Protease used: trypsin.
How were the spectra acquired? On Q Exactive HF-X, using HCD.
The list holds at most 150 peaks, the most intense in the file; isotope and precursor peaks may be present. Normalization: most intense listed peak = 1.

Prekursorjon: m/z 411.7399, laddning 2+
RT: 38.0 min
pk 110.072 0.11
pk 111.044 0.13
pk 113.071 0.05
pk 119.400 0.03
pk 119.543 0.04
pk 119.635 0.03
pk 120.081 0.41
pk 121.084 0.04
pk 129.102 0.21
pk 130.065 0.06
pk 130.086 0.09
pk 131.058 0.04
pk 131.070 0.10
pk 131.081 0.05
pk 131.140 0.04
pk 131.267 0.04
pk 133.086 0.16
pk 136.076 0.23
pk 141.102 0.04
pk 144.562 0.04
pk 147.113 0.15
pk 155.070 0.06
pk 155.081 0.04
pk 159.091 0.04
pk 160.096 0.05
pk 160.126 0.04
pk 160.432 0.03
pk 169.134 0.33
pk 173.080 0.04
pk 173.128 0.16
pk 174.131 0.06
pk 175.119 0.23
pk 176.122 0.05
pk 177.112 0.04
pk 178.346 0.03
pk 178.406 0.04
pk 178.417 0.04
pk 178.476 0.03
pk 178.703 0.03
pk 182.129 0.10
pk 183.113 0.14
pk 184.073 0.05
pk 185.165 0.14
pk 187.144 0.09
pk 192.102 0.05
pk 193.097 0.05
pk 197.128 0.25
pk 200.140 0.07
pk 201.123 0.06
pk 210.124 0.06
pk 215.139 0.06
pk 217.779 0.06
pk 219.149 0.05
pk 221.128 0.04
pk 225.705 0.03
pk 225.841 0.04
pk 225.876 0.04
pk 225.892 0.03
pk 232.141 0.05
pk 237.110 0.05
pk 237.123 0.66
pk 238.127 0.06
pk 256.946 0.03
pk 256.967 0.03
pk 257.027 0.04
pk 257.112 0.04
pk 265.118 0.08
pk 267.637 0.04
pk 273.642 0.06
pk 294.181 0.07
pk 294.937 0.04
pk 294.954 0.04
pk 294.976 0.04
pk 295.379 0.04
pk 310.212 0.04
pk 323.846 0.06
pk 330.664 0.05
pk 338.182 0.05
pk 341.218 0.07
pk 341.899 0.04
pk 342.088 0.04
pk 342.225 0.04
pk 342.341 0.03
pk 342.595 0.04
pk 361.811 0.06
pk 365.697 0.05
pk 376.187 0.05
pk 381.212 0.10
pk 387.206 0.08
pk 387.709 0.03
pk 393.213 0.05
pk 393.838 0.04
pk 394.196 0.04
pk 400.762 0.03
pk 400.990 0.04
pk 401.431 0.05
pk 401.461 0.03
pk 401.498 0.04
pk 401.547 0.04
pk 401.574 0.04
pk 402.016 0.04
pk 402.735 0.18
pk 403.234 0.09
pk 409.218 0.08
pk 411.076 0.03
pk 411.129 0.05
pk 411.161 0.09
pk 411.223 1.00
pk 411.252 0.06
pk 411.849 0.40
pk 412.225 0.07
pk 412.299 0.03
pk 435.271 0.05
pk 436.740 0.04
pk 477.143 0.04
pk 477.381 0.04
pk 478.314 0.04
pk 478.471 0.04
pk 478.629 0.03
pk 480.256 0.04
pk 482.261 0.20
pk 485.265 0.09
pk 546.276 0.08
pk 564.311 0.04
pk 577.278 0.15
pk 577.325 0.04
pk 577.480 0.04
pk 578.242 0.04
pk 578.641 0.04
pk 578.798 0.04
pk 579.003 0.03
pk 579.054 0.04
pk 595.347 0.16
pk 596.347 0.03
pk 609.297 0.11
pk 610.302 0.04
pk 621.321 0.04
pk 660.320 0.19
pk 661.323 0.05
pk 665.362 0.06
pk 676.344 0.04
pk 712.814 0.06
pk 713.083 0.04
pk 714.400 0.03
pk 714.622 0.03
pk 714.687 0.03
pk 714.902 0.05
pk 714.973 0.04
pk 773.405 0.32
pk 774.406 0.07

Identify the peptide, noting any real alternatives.
1. QVLTSFK 98%

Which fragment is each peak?
imm. F (120.081), imm. F M+1 (121.084), y1-H2O (129.102), y1-NH3 (130.086), y1 (147.113), a2 (200.140), b2-H2O (210.124), y2 (294.181), b3 (341.218), y3 (381.212), precursor-H2O(2+) (402.735), precursor-H2O(2+) M+1 (403.234), y4 (482.261), y5 (595.347), y5 M+1 (596.347)

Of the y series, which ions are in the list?
y1, y2, y3, y4 and y5.

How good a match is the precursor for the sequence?
Error in ppm: +0.7 (calculated m/z 411.7396).

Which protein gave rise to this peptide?
Nuclear transport receptor Karyopherin-beta2/Transportin (Importin beta superfamily) (A0A0F7SQ57), residues 901 to 907.

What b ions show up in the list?
b3.